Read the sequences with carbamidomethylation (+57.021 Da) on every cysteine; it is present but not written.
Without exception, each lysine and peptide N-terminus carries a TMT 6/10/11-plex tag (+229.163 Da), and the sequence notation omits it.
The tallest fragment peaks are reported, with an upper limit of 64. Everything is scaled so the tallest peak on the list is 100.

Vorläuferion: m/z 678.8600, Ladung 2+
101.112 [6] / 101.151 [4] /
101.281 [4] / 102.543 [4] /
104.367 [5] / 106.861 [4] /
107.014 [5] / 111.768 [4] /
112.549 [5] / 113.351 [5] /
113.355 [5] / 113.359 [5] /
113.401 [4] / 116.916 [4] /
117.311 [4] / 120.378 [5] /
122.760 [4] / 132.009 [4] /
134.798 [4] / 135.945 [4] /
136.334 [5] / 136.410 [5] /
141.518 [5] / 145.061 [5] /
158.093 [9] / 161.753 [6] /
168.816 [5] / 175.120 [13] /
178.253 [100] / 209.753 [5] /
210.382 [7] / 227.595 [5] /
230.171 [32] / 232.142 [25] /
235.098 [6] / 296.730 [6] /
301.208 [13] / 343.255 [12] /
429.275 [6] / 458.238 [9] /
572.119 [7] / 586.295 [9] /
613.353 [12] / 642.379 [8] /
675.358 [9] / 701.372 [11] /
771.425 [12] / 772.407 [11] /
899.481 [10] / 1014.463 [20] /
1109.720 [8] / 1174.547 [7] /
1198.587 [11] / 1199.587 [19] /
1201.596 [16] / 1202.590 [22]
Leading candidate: IGNQEQPEGR
Certainty: 0.99
Mods: only the fixed ones | Calculated monoisotopic mass: 1355.6996 Da | Intensity explained: 28% | Backbone bonds with an ion: 6 of 9 | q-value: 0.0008 | From protein: Uncharacterized protein (Dhaf_2184, B8FSK7) | Protein positions: 140-149 | Organism: Desulfitobacterium hafniense | Measured neutral mass: 1355.705 Da
Labelled peaks: whole tag (230.171) | y2 (232.142) | y9 (1014.463) | y1 (175.120) | b1 (343.255) | b5 (771.425) | b6 (899.481) | y5 (586.295) | y4 (458.238) | y1-NH3 (158.093) | b4 (642.379)

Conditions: Biological source: Desulfitobacterium hafniense DCB-2. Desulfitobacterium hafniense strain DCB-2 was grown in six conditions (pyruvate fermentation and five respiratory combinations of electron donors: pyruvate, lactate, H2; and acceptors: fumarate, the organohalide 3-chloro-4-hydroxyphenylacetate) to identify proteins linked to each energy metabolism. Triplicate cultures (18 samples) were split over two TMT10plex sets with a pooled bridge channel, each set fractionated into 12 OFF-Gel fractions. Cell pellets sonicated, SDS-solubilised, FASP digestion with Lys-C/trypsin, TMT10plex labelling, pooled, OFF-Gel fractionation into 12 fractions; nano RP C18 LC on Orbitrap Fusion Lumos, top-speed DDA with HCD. The sample: strain: DCB-2; material: cells; extract: OFF-Gel peptide fraction; fraction: 02. Proteolysis: trypsin. Run on Orbitrap Fusion Lumos, fragmented with HCD.